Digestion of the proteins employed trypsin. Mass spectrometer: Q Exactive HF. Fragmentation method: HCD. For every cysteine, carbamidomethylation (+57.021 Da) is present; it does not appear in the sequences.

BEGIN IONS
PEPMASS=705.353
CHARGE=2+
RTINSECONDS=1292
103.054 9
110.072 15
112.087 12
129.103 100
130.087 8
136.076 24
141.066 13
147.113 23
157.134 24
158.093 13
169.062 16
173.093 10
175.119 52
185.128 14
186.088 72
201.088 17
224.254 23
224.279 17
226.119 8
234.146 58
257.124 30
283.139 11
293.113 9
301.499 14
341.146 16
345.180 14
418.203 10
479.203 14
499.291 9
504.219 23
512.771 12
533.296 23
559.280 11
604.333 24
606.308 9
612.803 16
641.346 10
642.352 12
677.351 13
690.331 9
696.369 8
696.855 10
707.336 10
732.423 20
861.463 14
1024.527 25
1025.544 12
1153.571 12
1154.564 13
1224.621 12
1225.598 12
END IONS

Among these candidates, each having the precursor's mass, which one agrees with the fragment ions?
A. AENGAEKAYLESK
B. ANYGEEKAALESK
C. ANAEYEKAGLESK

Select C (ANAEYEKAGLESK).

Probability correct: 0.99
Matched peaks: y1 147.113, y2 234.146, y5 533.296, y6 604.333, y7 732.423, y8 861.463, y9 1024.527, y9++ 512.771, y10 1153.571, y11 1224.621, y11++ 612.803, b2 186.088, b3 257.124, y1-H2O 129.103, y1-NH3 130.087, y3-H2O 345.180, b2-NH3 169.062, a2 158.093, int(AE-CO) 173.093, int(AE) 201.088, int(EY) 293.113, Imm-Y 136.076, y10 isotope 1154.564